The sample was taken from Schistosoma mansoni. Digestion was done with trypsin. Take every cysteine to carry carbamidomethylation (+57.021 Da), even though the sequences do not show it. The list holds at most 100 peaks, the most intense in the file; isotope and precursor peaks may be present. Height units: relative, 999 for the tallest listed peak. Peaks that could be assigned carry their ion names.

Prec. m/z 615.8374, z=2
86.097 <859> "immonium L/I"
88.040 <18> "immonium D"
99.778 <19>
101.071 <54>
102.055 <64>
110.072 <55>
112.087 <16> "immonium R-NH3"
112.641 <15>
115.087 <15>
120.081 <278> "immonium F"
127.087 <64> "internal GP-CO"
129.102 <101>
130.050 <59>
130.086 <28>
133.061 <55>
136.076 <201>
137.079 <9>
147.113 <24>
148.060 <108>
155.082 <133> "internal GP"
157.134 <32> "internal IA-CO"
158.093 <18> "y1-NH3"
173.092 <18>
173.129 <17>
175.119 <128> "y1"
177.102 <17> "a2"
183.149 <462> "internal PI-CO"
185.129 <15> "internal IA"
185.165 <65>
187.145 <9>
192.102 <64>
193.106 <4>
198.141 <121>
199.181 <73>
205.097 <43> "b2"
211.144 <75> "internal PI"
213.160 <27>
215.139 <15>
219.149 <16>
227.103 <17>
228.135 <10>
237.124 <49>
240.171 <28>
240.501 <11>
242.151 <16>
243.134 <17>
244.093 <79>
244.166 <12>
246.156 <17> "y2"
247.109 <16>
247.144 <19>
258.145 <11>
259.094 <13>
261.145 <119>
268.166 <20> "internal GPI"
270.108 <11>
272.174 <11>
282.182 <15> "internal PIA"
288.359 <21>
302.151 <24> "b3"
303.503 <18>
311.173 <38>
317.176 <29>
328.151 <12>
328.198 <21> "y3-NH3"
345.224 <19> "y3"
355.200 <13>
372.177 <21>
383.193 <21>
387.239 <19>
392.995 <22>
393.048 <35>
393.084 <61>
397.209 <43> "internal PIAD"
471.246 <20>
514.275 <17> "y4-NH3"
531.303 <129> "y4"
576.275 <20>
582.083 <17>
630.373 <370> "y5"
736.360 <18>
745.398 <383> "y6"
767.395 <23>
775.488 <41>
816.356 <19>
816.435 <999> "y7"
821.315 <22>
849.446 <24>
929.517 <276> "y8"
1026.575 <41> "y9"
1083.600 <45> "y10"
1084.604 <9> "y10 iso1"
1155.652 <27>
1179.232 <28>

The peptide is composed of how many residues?
It contains 11 residues.

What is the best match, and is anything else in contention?
FGPIADVWVAR
Confidence: high

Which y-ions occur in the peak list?
y1, y2, y3, y4, y5, y6, y7, y8, y9 and y10.

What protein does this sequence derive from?
Putative arginine/serine-rich splicing factor (G4VRU2), residues 34 to 44.

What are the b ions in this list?
b2 and b3.

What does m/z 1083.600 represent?
What appears at m/z 1083.600 is y10, namely the last 10 residues (GPIADVWVAR), charge 1+.